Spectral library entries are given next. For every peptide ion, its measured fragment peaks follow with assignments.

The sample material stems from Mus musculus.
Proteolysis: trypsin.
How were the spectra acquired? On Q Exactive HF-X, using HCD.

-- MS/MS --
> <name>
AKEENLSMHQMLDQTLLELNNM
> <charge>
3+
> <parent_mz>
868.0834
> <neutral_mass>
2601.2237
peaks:
102.06 -> I=17 "E immonium"
104.05 -> I=27 "M immonium"
120.08 -> I=17
129.10 -> I=52
136.08 -> I=44
147.11 -> I=12
150.06 -> I=22 "y1"
175.12 -> I=11
200.14 -> I=16 "b2"
215.14 -> I=20 "int. TL"
228.13 -> I=21 "int. NL"
229.09 -> I=25 "int. NN"
230.08 -> I=24
243.13 -> I=34 "int. LE"
247.07 -> I=29 "y2-NH3"
264.10 -> I=50 "y2"
284.12 -> I=12
303.95 -> I=25
339.17 -> I=12
343.16 -> I=14
344.09 -> I=12
361.12 -> I=30 "y3-NH3"
378.15 -> I=16 "y3"
454.20 -> I=15
491.23 -> I=13 "y4"
580.27 -> I=15
584.78 -> I=15 "b10²⁺"
603.25 -> I=12 "y5-NH3"
685.35 -> I=16 "b6"
709.36 -> I=27
718.38 -> I=17
743.86 -> I=20
752.38 -> I=12
764.36 -> I=15 "b13²⁺"
778.40 -> I=12
800.40 -> I=15
828.38 -> I=27 "b14²⁺"
831.45 -> I=25
869.90 -> I=59 "b15-H2O²⁺"
870.91 -> I=23
871.45 -> I=13
878.90 -> I=69 "b15²⁺"
921.45 -> I=22
926.44 -> I=42 "b16-H2O²⁺"
926.94 -> I=52 "b16-NH3²⁺"
933.48 -> I=16
935.45 -> I=100 "b16²⁺"
944.54 -> I=25
977.99 -> I=12
983.48 -> I=19 "b17-NH3²⁺"
991.99 -> I=54 "b17²⁺"
993.48 -> I=12
1020.52 -> I=28
1021.52 -> I=30
1043.59 -> I=12
1047.55 -> I=28
1048.00 -> I=21 "b18-NH3²⁺"
1056.51 -> I=74 "b18²⁺"
1113.05 -> I=22 "b19²⁺"
1134.60 -> I=15
1170.56 -> I=13
1205.63 -> I=13
1227.58 -> I=13
1417.72 -> I=20
Conf.: near certain, 99%

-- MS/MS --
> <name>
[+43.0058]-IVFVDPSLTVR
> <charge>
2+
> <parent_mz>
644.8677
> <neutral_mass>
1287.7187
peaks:
101.07 -> I=3
102.06 -> I=1
104.05 -> I=2
110.07 -> I=2
114.84 -> I=1
120.08 -> I=28 "F immonium"
129.09 -> I=2
129.10 -> I=38 "a1"
136.08 -> I=1
147.11 -> I=1
155.08 -> I=1
157.10 -> I=54 "b1"
157.13 -> I=1
175.12 -> I=7 "y1"
185.13 -> I=1
185.17 -> I=4
201.12 -> I=2 "int. SL"
213.16 -> I=5
215.14 -> I=1 "int. LT"
219.15 -> I=19 "int. VF-CO"
222.66 -> I=1
228.17 -> I=2 "a2"
243.13 -> I=1
247.08 -> I=1
247.14 -> I=14 "int. VF"
256.17 -> I=67 "b2"
274.19 -> I=1 "y2"
303.94 -> I=7
318.13 -> I=1
336.71 -> I=4 "y6²⁺"
360.23 -> I=2
362.17 -> I=8 "int. FVD"
375.24 -> I=4 "y3"
403.23 -> I=23 "b3"
461.24 -> I=3 "int. VFVD"
466.19 -> I=2
488.32 -> I=2 "y4"
502.30 -> I=1 "b4"
533.76 -> I=1
537.23 -> I=4
575.35 -> I=1 "y5"
628.38 -> I=1
648.26 -> I=1
654.39 -> I=2 "y6-H2O"
655.38 -> I=2 "y6-NH3"
665.29 -> I=2
672.40 -> I=100 "y6"
769.42 -> I=1 "y7-H2O"
787.43 -> I=38 "y7"
886.50 -> I=23 "y8"
893.56 -> I=2
1033.57 -> I=28 "y9"
1033.82 -> I=1
1132.63 -> I=7 "y10"
Conf.: very likely, 90%

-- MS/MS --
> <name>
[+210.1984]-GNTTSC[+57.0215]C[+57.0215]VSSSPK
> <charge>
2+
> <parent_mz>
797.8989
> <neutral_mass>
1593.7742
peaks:
118.90 -> I=10
129.10 -> I=11 "y1-H2O"
146.64 -> I=10
147.11 -> I=11 "y1"
165.32 -> I=9
177.11 -> I=10
192.60 -> I=9
195.57 -> I=9
244.17 -> I=34 "y2"
265.13 -> I=9
268.23 -> I=31 "b1"
303.94 -> I=100
323.28 -> I=20
331.20 -> I=22 "y3"
382.27 -> I=22 "b2"
437.31 -> I=11
465.31 -> I=22 "b3-H2O"
483.32 -> I=12 "b3"
505.26 -> I=44 "y5"
511.38 -> I=35
548.34 -> I=11
566.36 -> I=27 "b4-H2O"
655.28 -> I=12 "y12-H2O²⁺"
693.29 -> I=13
764.37 -> I=27 "y7"
780.38 -> I=16
924.39 -> I=40 "y8"
1011.42 -> I=93 "y9"
1094.46 -> I=11 "y10-H2O"
1112.48 -> I=44 "y10"
Conf.: very likely, 90%